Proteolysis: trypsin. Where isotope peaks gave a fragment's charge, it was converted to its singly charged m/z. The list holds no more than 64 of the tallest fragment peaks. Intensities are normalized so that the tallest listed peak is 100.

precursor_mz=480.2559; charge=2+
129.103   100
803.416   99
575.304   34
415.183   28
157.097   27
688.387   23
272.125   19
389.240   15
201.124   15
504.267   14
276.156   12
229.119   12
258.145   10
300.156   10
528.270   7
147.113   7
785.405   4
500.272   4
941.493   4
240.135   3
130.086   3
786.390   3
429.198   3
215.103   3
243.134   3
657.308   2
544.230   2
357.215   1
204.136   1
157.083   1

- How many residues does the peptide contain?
  The peptide is 9 residues long.

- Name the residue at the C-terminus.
  Lysine, i.e. K.

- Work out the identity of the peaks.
  129.10 -> a2, 130.09 -> y1-17, 147.11 -> y1, 157.10 -> b2, 201.12 -> int. DL-28, 215.10 -> int. VD, 229.12 -> int. DL, 243.13 -> int. IE, 258.15 -> y2-18, 272.13 -> b3, 276.16 -> y2, 300.16 -> int. DLA, 389.24 -> y3, 415.18 -> int. DLAD, 429.20 -> int. ADIE, 504.27 -> y4, 575.30 -> y5, 688.39 -> y6, 785.41 -> y7-18, 786.39 -> y7-17, 803.42 -> y7

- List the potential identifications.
  1) GVDLADIEK, very strong, 99%